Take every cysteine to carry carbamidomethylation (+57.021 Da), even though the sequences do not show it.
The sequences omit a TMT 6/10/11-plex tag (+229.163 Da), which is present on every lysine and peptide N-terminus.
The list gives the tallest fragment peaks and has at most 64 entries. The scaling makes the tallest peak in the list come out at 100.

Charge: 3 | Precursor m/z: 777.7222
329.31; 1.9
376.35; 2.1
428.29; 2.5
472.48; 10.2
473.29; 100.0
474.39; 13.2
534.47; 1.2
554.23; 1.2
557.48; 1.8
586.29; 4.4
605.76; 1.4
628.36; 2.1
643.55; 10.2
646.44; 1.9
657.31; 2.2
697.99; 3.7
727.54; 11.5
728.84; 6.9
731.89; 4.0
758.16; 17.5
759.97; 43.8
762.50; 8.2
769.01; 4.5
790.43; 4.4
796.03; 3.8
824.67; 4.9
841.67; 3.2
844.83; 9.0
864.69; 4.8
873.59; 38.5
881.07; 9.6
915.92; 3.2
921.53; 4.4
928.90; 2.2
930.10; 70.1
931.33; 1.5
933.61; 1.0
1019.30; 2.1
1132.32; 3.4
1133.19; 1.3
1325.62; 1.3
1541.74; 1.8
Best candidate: VVEAVNS[Phospho]DSDSEFGIPK (50%); VVEAVNSDS[Phospho]DSEFGIPK (45%)
Organism: Homo sapiens | Precursor neutral mass: 2330.145 Da
Ions assigned, taking the likeliest candidate: 329.31: b1; 376.35: y1; 428.29: b2; 473.29: y2; 474.39: y2 13C; 586.29: y3; 628.36: b4; 643.55: y4; 697.99: b11-H2O++; 727.54: b5; 762.50: b12-H2O++; 790.43: y5; 796.03: b13-H3PO4++; 841.67: b6; 844.83: b13++; 873.59: b14++; 881.07: b15-H3PO4++; 930.10: b15++; 1325.62: b10; 1541.74: b12

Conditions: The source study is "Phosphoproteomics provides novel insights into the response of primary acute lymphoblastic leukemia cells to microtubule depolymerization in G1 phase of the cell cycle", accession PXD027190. The sample material stems from Homo sapiens. Experimental condition: strain: ALL-5 primary acute lymphoblastic leukemia cells; material: cells (G1 phase, elutriated); health: acute lymphoblastic leukemia; medium: Iscove's Modified Dulbecco's Medium with supplements; extract: phosphopeptide enriched (TiO2 and Fe-NTA). Digest: trypsin. MS/MS acquired on Orbitrap Fusion Lumos. The fragment scans are low resolution (about ±0.5 m/z).